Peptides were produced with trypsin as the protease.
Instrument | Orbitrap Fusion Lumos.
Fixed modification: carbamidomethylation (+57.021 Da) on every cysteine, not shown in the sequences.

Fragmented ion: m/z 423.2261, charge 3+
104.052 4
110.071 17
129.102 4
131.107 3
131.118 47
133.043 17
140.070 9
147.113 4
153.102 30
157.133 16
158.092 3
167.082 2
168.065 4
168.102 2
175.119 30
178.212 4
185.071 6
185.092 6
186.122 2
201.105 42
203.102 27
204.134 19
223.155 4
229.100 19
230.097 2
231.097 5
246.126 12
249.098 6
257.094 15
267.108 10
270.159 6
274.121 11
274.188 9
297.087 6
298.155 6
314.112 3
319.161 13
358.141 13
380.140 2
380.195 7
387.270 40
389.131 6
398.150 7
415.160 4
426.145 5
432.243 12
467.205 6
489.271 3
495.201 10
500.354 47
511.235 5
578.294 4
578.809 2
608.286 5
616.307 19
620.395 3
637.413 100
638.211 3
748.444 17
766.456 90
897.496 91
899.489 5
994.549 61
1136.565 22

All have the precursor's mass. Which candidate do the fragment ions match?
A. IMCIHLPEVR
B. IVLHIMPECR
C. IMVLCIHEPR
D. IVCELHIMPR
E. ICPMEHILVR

Option E: ICPMEHILVR.

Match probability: 99%
Fragment annotation:
175.119,y1
274.188,y2
387.270,y3
500.354,y4
637.413,y5
766.456,y6
897.496,y7
994.549,y8
274.121,b2
158.092,y1-NH3
748.444,y6-H2O
1136.565,y9-H2O
246.126,a2
201.105,PM-CO internal
229.100,PM internal
249.098,EH-H2O internal
267.108,EH internal
358.141,PME internal
380.140,MEH-H2O internal
380.195,EHI internal
389.131,CPM internal
398.150,MEH internal
495.201,PMEH internal
511.235,MEHI internal
608.286,PMEHI internal
104.052,imm M
110.071,imm H
133.043,imm C(cam)